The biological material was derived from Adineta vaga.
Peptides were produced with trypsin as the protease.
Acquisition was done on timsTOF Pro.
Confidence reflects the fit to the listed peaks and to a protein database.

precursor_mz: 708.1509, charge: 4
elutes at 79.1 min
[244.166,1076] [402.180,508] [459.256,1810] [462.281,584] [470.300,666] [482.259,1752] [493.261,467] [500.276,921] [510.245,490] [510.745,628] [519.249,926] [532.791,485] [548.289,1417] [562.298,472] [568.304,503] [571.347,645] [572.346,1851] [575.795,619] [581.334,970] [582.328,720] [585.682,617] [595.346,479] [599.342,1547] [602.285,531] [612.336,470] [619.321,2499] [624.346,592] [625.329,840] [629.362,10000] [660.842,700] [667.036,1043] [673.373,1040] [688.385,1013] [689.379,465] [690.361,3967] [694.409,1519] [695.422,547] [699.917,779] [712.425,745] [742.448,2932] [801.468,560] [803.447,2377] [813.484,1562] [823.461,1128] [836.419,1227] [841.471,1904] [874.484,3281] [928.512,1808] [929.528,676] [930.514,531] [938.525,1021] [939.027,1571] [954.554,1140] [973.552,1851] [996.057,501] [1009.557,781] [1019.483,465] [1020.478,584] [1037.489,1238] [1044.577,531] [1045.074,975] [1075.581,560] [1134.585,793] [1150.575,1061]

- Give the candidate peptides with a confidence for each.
  EIKEVIELPVKHPELFDALGISQPK
Match confidence: high, 99%
Competing matches: none in contention

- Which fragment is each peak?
  244.166  y2 +PK
459.256  y4 +SQ
572.346  y5 +I
629.362  y6 +G
742.448  y7 +L
813.484  y8 +A
928.512  y9 +D
1075.581  y10 +F
938.525  y17++
500.276  b4
599.342  b5 +V
712.425  b6 +I
841.471  b7 +E
954.554  b8 +L
585.682  b15+++
1044.577  b18++ +FDA
612.336  y6-NH3
482.259  b4-H2O
581.334  b5-H2O
694.409  b6-H2O
823.461  b7-H2O
571.347  a5
462.281  int PVKH
470.300  int IKEV
602.285  int PELFD
939.027  y17++ 13C
1045.074  b18++ 13C